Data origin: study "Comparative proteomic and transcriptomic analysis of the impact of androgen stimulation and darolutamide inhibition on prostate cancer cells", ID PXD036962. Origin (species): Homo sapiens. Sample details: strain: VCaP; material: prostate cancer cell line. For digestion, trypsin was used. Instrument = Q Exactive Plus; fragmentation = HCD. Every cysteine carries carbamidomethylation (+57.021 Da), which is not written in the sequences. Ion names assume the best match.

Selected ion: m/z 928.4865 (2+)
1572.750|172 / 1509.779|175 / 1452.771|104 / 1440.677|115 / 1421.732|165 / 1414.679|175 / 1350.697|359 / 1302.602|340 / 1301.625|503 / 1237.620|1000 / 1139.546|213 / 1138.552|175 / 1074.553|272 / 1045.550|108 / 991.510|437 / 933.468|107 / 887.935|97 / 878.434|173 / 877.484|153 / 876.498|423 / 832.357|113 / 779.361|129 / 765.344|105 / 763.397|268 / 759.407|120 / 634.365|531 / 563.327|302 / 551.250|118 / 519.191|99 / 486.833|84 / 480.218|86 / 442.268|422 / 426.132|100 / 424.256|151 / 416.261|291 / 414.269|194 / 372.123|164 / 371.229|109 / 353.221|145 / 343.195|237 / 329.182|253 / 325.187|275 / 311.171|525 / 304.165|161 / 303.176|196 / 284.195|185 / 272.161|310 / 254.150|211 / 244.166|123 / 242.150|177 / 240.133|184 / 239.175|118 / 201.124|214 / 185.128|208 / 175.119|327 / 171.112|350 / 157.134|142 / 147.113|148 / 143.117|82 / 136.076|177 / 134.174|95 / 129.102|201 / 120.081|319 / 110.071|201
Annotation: 175.119 is y1 +R; 303.176 is y2 +Q; 416.261 is y3 +L; 563.327 is y4 +F; 634.365 is y5 +A; 763.397 is y6 +E; 876.498 is y7 +L; 991.510 is y8 +D; 1138.552 is y9 +M[Oxidation]; 1301.625 is y10 +Y; 1414.679 is y11 +I; 1572.750 is y13 +SA; 171.112 is b2 +VA; 284.195 is b3 +I; 371.229 is b4 +S; 442.268 is b5 +A; 1074.553 is y9-CH4SO; 1237.620 is y10-CH4SO; 1350.697 is y11-CH4SO; 1421.732 is y12-CH4SO; 353.221 is b4-H2O; 424.256 is b5-H2O; 143.117 is a2; 414.269 is a5; 157.134 is int. AI-CO; 185.128 is int. AI; 201.124 is int. IS; 242.150 is int. LQ; 254.150 is int. AIS-H2O; 272.161 is int. AIS; 343.195 is int. AISA; 426.132 is int. YM[Oxidation]D; 120.081 is Imm-F; 136.076 is Imm-Y; 1139.546 is y9 13C
Match: VAISAIYM[Oxidation]DLEAFLQR (confident, 99%)
Monoisotopic mass: 1854.9550 Da | Matched intensity: 67% | Bonds covered: 14 of 15 | Species: Homo sapiens | Observed mass: 1854.958 Da | Order taken from the database: V1-A2